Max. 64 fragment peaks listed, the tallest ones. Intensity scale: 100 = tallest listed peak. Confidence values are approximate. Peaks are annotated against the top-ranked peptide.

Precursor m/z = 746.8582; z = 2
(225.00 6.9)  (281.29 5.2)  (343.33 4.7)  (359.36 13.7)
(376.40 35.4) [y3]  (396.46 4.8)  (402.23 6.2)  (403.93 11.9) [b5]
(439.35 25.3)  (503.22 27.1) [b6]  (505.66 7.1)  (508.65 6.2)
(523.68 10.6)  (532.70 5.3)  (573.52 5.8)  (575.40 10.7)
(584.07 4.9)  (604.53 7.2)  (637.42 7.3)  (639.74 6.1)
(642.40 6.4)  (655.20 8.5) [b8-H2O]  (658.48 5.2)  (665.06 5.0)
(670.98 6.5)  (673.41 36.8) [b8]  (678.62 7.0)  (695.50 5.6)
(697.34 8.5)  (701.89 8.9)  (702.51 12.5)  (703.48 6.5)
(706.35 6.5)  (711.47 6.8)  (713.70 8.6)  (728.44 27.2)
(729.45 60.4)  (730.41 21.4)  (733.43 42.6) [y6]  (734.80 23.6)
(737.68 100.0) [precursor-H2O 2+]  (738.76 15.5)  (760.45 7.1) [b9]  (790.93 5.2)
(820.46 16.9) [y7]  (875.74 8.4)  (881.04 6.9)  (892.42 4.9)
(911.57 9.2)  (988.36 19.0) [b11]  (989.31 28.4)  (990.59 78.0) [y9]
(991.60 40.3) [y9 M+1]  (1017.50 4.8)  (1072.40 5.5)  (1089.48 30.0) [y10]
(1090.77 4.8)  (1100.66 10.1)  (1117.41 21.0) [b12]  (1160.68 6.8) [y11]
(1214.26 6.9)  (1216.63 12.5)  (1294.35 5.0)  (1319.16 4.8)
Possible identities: {"GGM(+15.99)AAVGLSDIENSR": "confident, 99%"}
Chemical formula: C59H101N19O24S; Mass error: +2.1 ppm; Matched intensity: 49%; Taxon: Butyrivibrio fibrisolvens; Precursor neutral mass: 1491.702 Da; Order not fixed by the main ion series: G1-A4, G7-L8, D10-I11, N13-R15

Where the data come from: The digest was prepared with trypsin. The peptide ions were fragmented by CID. The fragment scans are low resolution (about ±0.5 m/z).